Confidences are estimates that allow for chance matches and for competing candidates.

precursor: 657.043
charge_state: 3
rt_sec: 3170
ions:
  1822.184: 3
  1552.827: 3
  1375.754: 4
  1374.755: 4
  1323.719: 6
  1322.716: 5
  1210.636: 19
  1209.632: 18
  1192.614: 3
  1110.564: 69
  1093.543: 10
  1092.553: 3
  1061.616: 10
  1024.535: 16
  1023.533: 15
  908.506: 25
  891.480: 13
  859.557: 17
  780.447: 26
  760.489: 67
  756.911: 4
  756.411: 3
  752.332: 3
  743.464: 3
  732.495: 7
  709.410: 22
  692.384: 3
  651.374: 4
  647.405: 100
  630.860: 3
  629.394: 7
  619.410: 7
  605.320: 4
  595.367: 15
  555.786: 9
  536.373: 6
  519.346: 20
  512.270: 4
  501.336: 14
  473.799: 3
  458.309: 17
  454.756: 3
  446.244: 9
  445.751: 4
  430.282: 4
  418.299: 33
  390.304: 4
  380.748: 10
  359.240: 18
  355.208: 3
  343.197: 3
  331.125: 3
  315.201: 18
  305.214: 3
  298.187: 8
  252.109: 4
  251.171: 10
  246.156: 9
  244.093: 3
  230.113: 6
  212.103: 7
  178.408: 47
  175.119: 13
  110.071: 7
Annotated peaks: 175.12 = y1; 246.16 = y2; 359.24 = y3; 458.31 = y4; 595.37 = y5; 298.19 = y5++; 709.41 = y6; 355.21 = y6++; 780.45 = y7; 908.51 = y8; 454.76 = y8++; 1023.53 = y9; 512.27 = y9++; 1110.56 = y10; 555.79 = y10++; 1209.63 = y11; 605.32 = y11++; 1322.72 = y12; 418.30 = b1; 519.35 = b2; 647.41 = b3; 760.49 = b4; 859.56 = b5; 1061.62 = b7; 1374.76 = b10; 756.41 = b11++; 692.38 = y6-NH3; 891.48 = y8-NH3; 446.24 = y8-NH3++; 1092.55 = y10-H2O; 1093.54 = y10-NH3; 1192.61 = y11-NH3; 501.34 = b2-H2O; 629.39 = b3-H2O; 743.46 = b4-NH3; 390.30 = a1; 619.41 = a3; 732.50 = a4; 651.37 = parent-NH3+++; 212.10 = int. TQ-H2O; 230.11 = int. TQ; 244.09 = int. DQ; 252.11 = int. NH; 331.13 = int. SDQ; 343.20 = int. TQL; 110.07 = imm. H; 305.21 = whole tag; 756.91 = b11++ iso1; 1024.54 = y9 iso1; 1210.64 = y11 iso1; 1323.72 = y12 iso1; 1375.75 = b10 iso1
Peptide: [TMTpro]-ITQLVSDQANHVLAR, probability 0.99
PTMs: a TMTpro tag on the N-terminus | Intensity explained: 86% | Bonds covered: 14 of 14 | Residues the ladder does not order: none

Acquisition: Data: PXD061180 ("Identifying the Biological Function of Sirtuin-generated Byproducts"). The specimen is from Homo sapiens. Recorded for this sample: strain: HCT116; material: cell lysate; extract: soluble fraction after 48-58 °C heat gradient; multiplexed treatments: water control, O-acetyl-ADP-ribose, ADP-ribose, nicotinamide, NAD, AMP (1 mM each). Proteins were digested with trypsin. The peptide ions were fragmented by HCD; the mass spectrometer was Orbitrap Fusion Lumos.